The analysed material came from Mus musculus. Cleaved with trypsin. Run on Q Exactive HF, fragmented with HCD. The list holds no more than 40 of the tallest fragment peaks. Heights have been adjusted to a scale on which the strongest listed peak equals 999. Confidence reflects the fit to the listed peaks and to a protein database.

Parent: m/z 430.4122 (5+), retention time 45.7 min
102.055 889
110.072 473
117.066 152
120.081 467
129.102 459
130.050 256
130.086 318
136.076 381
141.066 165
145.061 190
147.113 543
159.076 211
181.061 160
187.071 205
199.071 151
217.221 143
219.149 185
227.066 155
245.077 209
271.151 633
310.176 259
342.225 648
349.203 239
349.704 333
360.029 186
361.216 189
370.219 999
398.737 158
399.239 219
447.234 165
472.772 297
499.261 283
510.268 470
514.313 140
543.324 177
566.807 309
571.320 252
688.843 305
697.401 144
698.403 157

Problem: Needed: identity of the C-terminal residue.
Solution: K, that is, lysine.

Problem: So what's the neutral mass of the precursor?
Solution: It comes to 2147.025 Da, via (m/z − 1.00728) × 5.

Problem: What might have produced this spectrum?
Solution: RNVESGEDELTSRLDHYK
Estimated confidence: 99%
Lower-ranked matches: none close

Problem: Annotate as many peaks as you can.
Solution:
147.113 y1
310.176 y2
447.234 y3
510.268 y8^2
566.807 y9^2
688.843 y11^2
271.151 b2
370.219 b3
499.261 b4
129.102 y1-H2O
130.086 y1-NH3
342.225 a3
117.066 internal SG-CO
145.061 internal SG
159.076 internal GE-CO
187.071 internal GE
227.066 internal ED-H2O
245.077 internal ED
102.055 immonium E
110.072 immonium H
136.076 immonium Y

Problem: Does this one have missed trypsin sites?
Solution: 2, after R1 and R13.